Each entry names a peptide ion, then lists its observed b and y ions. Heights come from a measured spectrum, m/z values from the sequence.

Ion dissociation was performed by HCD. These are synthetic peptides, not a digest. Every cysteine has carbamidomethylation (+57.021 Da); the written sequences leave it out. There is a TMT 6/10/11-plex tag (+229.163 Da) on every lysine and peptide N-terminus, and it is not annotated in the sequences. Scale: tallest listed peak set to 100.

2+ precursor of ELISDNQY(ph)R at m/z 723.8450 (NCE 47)
175.119 52 [y1], 359.213 100 [b1], 418.149 10 [y2], 472.297 69 [b2], 546.207 5 [y3], 585.381 25 [b3], 660.250 29 [y4], 672.413 6 [b4],
775.277 2 [y5], 787.440 19 [b5], 862.309 4 [y6], 901.483 5 [b6], 975.393 2 [y7], 1088.477 2 [y8], 1272.571 1 [b8]

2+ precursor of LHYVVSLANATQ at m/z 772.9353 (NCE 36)
147.076 95 [y1], 248.124 100 [y2], 319.161 7 [y3], 343.254 35 [b1], 464.776 98 [b6^2+], 480.313 84 [b2], 521.318 12 [b7^2+], 556.837 16 [b8^2+],
613.858 7 [b9^2+], 643.377 72 [b3], 649.377 14 [b10^2+], 742.445 67 [b4], 841.513 40 [b5], 928.545 23 [b6], 1041.629 7 [b7], 1112.667 12 [b8],
1226.709 7 [b9], 1297.747 2 [b10]

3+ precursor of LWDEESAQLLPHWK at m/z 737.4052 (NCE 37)
343.254 11 [b1], 350.211 40 [y3^2+], 376.276 41 [y1], 398.737 31 [y4^2+], 455.279 2 [y5^2+], 529.334 7 [b2], 562.355 100 [y2], 644.361 24 [b3],
699.414 29 [y3], 773.403 20 [b4], 796.467 94 [y4], 902.446 26 [b5], 909.551 7 [y5], 989.478 22 [b6], 1022.635 3 [y6], 1060.515 25 [b7],
1188.573 42 [b8], 1301.657 14 [b9], 1414.742 5 [b10]

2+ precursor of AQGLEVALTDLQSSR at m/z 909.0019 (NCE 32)
175.119 14 [y1], 262.151 4 [y2], 301.207 34 [b1], 349.183 6 [y3], 429.266 30 [b2], 477.242 6 [y4], 486.287 16 [b3], 590.326 100 [y5],
599.371 20 [b4], 705.353 7 [y6], 728.414 44 [b5], 806.400 11 [y7], 827.482 32 [b6], 898.520 29 [b7], 919.484 12 [y8], 990.521 26 [y9],
1011.604 18 [b8], 1089.590 23 [y10], 1112.651 6 [b9], 1218.632 19 [y11], 1227.678 52 [b10], 1331.717 7 [y12], 1340.762 6 [b11], 1388.738 24 [y13],
1468.821 4 [b12], 1516.797 16 [y14], 1555.853 1 [b13], 1642.885 4 [b14]

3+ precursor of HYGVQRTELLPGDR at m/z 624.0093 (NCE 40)
175.119 100 [y1], 294.161 7 [b3^2+], 367.229 12 [b1], 444.220 17 [y4], 530.292 5 [b2], 557.304 8 [y5], 587.314 12 [b3], 592.823 7 [y10^2+],
600.820 15 [b8^2+], 657.362 10 [b9^2+], 670.388 10 [y6], 670.868 5 [y12^2+], 686.382 8 [b4], 713.904 5 [b10^2+], 752.399 5 [y13^2+], 799.431 3 [y7],
848.454 8 [b13^2+], 900.479 8 [y8]

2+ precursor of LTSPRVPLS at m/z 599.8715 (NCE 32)
316.187 57 [y3], 343.254 61 [b1], 392.748 94 [b5^2+], 415.255 15 [y4], 442.282 32 [b6^2+], 444.302 19 [b2], 490.808 31 [b7^2+], 531.334 41 [b3],
547.350 69 [b8^2+], 668.409 26 [y6], 755.441 20 [y7], 856.489 100 [y8], 980.609 17 [b7]